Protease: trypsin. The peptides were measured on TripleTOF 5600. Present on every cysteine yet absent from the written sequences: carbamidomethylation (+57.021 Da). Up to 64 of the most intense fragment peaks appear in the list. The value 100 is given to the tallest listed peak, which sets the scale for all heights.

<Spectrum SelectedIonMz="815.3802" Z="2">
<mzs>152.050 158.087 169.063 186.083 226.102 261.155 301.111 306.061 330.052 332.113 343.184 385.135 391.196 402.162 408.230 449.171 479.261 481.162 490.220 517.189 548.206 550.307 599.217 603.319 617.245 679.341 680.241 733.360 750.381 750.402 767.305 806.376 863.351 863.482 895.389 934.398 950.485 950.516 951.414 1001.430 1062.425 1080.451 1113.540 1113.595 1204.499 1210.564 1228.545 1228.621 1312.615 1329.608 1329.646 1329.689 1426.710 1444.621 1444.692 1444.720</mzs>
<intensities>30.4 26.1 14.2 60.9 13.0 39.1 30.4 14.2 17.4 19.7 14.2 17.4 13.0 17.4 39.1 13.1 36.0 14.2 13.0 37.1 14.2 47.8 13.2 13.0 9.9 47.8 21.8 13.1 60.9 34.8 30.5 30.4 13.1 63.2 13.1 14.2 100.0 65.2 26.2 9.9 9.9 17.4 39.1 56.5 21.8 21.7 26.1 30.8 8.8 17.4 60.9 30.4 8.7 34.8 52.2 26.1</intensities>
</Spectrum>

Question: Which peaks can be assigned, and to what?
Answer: 261.155 is y2, 408.230 is y3, 479.261 is y4, 550.307 is y5, 679.341 is y6, 750.381 is y7, 950.485 is y9, 1113.540 is y10, 1329.646 is y12, 301.111 is b3, 402.162 is b4, 517.189 is b5, 680.241 is b6, 951.414 is b9, 1080.451 is b10, 391.196 is y3-NH3, 733.360 is y7-NH3, 1210.564 is y11-H2O, 1312.615 is y12-NH3, 169.063 is b2-NH3, 385.135 is b4-NH3, 863.351 is b8-NH3, 1062.425 is b10-H2O, 1204.499 is b12-H2O, 806.376 is precursor-H2O++

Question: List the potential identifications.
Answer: NADTDYSIAEAAFNK
Certainty: 0.99
Could also be: -

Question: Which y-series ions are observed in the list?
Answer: y2, y3, y4, y5, y6, y7, y9, y10 and y12.